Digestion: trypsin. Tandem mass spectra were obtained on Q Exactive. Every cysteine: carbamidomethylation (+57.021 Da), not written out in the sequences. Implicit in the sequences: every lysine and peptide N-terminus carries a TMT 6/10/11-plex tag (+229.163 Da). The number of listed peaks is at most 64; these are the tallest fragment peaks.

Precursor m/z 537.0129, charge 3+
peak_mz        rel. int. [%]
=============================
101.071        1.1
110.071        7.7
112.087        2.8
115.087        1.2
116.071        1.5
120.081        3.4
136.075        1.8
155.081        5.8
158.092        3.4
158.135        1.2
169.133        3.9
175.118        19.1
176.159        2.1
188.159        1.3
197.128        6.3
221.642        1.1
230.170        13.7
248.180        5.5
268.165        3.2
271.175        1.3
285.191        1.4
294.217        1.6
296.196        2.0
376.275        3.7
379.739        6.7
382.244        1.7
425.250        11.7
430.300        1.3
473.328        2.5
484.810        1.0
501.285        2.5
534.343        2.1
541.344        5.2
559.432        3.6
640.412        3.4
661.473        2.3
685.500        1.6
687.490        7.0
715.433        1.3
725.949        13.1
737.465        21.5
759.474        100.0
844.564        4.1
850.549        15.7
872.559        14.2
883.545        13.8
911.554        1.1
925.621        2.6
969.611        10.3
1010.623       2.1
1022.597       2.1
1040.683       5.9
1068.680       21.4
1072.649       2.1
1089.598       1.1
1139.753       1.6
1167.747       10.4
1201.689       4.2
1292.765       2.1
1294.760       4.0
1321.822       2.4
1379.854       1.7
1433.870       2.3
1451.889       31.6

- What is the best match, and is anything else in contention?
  {"KGDIPVVPGLR": "99%"}

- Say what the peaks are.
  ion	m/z
y1	175.118
y4²⁺	221.642
y5	541.344
y5²⁺	271.175
y6	640.412
y7	737.465
y8	850.549
y10	1022.597
b1²⁺	294.217
b3	759.474
b4	872.559
b5	969.611
b6	1068.680
b7	1167.747
b9	1321.822
y1-NH3	158.092
y4-NH3	425.250
a1	559.432
a4	844.564
a6	1040.683
a7	1139.753
internal PG	155.081
internal PV-CO	169.133
internal PV	197.128
internal PGL	268.165
internal PVV	296.196
imm R-NH3	112.087
tag ion	230.170

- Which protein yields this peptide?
  DOMON domain-containing protein (NEMVEDRAFT_v1g208842, A7S9I0), residues 153 to 163 (not unique: other genes encoding it, 1).

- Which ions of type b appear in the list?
  b1, b3, b4, b5, b6, b7 and b9.

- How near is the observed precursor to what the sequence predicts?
  Computed m/z 537.0116, giving +2.5 ppm error.

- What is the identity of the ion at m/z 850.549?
  It is y8 at m/z 850.549: the last 8 residues (IPVVPGLR), charge 1+.